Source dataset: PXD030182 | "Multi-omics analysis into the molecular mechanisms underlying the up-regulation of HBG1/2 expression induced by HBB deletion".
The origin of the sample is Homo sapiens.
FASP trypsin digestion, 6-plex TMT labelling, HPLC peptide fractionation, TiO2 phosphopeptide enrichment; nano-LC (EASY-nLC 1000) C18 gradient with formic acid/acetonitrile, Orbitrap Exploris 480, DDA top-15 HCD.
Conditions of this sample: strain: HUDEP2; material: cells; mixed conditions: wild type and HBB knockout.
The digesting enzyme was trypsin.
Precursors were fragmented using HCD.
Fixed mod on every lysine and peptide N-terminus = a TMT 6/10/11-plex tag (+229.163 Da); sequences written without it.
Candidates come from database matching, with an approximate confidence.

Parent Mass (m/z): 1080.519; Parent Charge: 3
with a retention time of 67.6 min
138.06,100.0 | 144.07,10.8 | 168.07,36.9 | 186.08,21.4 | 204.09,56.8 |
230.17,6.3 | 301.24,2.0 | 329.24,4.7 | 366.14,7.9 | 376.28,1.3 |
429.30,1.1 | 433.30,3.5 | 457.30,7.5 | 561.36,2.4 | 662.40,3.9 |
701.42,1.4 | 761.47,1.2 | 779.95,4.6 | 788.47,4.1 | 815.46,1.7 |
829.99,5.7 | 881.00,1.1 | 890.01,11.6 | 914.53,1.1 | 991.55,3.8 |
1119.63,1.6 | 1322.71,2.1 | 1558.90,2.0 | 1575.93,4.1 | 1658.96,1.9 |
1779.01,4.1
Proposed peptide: VQPFN(+1663.61)VTQGK
Chance of being right: 90%
Calculated mass: 3238.5268 Da
Matched intensity: 95%
Protein match: Lysosome-associated membrane glycoprotein 2 (LAMP2, P13473)
Position in protein: 352-361
Protein's organism: Homo sapiens
What each peak is:
138.06 ox HexNAc fragment
144.07 ox HexNAc fragment
168.07 ox HexNAc-2H2O
186.08 ox HexNAc-H2O
204.09 ox HexNAc
230.17 whole tag
301.24 a1
329.24 b1
366.14 ox HexHexNAc
376.28 y1
429.30 a2
433.30 y2
457.30 b2
561.36 y3
662.40 y4
701.42 b4
761.47 y5
788.47 Y0^2
815.46 b5
890.01 Y1^2
914.53 b6
991.55 Y2^2
1119.63 y8
1575.93 Y0
1779.01 Y1